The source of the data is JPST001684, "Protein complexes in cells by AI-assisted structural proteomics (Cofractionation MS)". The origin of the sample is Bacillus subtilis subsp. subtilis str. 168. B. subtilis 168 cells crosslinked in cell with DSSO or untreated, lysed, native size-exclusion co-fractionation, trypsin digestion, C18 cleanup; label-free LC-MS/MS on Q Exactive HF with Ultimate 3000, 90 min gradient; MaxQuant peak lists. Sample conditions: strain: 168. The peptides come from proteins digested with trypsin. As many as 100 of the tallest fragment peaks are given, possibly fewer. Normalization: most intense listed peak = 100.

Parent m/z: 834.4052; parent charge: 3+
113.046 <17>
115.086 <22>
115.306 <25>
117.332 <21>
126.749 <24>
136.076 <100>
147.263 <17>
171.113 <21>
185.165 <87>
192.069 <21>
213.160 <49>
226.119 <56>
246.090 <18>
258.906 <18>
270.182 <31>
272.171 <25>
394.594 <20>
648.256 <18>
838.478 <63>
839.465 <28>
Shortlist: {"LVYSYDATPQYQSM(+15.99)PDAVIAPR": "low"}
Neutral mass: 2500.194 Da
Peak annotations: 136.076 is immonium Y, 171.113 is int. AV, 185.165 is a2, 213.160 is b2, 226.119 is int. PQ, 272.171 is y2, 838.478 is y8